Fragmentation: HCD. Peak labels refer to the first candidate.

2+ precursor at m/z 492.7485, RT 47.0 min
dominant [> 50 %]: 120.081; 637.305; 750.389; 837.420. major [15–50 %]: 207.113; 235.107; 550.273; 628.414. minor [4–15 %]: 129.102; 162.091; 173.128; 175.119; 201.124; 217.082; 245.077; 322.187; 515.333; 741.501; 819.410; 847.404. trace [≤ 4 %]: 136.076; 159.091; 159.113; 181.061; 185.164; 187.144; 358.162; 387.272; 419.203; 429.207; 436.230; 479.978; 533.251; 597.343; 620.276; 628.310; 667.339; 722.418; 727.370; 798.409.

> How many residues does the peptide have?
Residue count: 8.

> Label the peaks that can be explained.
175.119,y1+
322.187,y2+
436.230,y3+
550.273,y4+
637.305,y5+
750.389,y6+
837.420,y7+
235.107,b2+
419.203,y3-NH3+
533.251,y4-NH3+
620.276,y5-NH3+
819.410,y7-H2O+
207.113,a2+
173.128,internal-SI-CO
201.124,internal-SI
429.207,internal-ISNN
120.081,immonium F

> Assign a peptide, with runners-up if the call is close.
FSISNNFR, probability 99%

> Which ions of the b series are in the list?
b2.

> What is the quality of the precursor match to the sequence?
Against the calculated m/z of 492.7485, the error is 0.0 ppm.

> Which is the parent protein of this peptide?
Alpha-N-acetylneuraminate alpha-2,8-sialyltransferase ST8SIA3 (ST8SIA3, O43173), residues 138 to 145.

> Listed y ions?
y1, y2, y3, y4, y5, y6 and y7.